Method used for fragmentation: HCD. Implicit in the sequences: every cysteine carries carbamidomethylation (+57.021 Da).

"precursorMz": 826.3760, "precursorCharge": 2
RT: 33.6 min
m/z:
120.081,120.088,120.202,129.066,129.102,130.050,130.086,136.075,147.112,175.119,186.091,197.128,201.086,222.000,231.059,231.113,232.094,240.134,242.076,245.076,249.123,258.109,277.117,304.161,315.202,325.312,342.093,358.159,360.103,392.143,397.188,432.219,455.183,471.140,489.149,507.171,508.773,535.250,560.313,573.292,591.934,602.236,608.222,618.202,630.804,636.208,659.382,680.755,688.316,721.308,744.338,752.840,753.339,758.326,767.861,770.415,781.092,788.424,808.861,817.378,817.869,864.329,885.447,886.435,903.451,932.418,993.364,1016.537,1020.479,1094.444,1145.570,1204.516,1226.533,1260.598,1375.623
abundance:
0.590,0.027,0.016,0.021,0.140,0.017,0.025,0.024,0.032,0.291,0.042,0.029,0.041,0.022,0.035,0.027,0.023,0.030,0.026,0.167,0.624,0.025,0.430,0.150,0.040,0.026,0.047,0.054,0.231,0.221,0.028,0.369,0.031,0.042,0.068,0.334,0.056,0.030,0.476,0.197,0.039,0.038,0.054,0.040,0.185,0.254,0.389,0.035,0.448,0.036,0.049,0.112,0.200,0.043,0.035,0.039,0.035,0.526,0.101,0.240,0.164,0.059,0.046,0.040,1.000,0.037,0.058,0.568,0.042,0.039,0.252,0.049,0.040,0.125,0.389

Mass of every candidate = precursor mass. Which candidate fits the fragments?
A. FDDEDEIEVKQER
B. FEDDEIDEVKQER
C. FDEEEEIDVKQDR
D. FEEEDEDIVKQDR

The peptide is FEDDEIDEVKQER (B). The b and y ion matches total 12 for A, 22 for B, 5 for C and 5 for D.

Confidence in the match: 0.99
Fragment annotation: 175.119 y1, 304.161 y2, 432.219 y3, 560.313 y4, 659.382 y5, 788.424 y6, 903.451 y7, 1016.537 y8, 508.773 y8(2+), 1145.570 y9, 573.292 y9(2+), 1260.598 y10, 630.804 y10(2+), 1375.623 y11, 688.316 y11(2+), 752.840 y12(2+), 277.117 b2, 392.143 b3, 507.171 b4, 636.208 b5, 864.329 b7, 993.364 b8, 770.415 y6-H2O, 885.447 y7-H2O, 618.202 b5-H2O, 249.123 a2, 608.222 a5, 231.059 int(DD), 245.076 int(ED), 258.109 int(QE), 342.093 int(EDD-H2O), 358.159 int(DEI), 360.103 int(EDD), 120.081 imm F, 753.339 y12(2+) 13C